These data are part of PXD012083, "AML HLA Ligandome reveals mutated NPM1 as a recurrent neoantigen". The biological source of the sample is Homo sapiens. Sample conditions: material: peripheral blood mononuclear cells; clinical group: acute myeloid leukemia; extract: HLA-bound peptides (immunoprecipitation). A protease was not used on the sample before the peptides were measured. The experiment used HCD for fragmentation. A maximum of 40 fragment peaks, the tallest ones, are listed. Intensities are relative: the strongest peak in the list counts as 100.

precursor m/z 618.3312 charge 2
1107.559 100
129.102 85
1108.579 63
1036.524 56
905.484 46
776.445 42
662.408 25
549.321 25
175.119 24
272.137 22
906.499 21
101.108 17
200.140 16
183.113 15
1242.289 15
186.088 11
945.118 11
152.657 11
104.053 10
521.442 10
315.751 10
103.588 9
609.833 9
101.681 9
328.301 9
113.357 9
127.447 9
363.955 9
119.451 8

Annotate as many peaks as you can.
175.119 y1
549.321 y4
662.408 y5
776.445 y6
905.484 y7
1036.524 y8
1107.559 y9
200.140 b2
272.137 y2-NH3
183.113 b2-NH3
101.108 a1
104.053 imm. M

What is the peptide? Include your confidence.
KAMENLFINR
Estimated probability: 0.99

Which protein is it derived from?
Polyunsaturated fatty acid 5-lipoxygenase (ALOX5, P09917), residues 184 to 193.